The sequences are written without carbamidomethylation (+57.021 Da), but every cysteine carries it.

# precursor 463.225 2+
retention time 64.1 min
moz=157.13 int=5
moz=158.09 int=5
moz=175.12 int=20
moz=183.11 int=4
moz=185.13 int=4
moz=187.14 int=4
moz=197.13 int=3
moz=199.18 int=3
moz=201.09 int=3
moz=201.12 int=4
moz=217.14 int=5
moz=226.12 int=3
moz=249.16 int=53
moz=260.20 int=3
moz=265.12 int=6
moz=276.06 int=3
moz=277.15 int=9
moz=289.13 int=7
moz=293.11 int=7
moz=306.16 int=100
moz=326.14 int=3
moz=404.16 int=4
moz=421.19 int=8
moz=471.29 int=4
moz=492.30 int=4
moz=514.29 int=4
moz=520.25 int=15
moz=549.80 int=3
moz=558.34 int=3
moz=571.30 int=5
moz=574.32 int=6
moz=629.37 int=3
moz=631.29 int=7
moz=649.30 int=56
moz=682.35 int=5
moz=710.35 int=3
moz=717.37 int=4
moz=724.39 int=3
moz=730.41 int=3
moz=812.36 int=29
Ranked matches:
#1 LYEVDMR | 99%
PTMs: none
Calculated monoisotopic mass: 924.4375 Da
Matched intensity: 77%
Cleavages seen: 6 of 6
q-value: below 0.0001
Protein match: Glutamate-ammonia ligase adenylyltransferase (glnE, Q5LQG7)
Position in protein: 714-720
Precursor neutral mass: 924.435 Da
Residues whose order the peaks leave open: none
Annotation: y(1) (175.12); y(2) (306.16); y(3) (421.19); y(4) (520.25); y(5) (649.30); y(6) (812.36); b(2) (277.15); y(1)-NH3 (158.09); y(2)-NH3 (289.13); y(3)-NH3 (404.16); y(5)-H2O (631.29); a(2) (249.16); int. YE-CO (265.12); int. YE (293.11)

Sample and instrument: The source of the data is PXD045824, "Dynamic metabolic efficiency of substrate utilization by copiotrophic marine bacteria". The study's record names Alteromonas macleodii and Ruegeria pomeroyi DSS-3. Digest: trypsin. The instrument used was Orbitrap Fusion.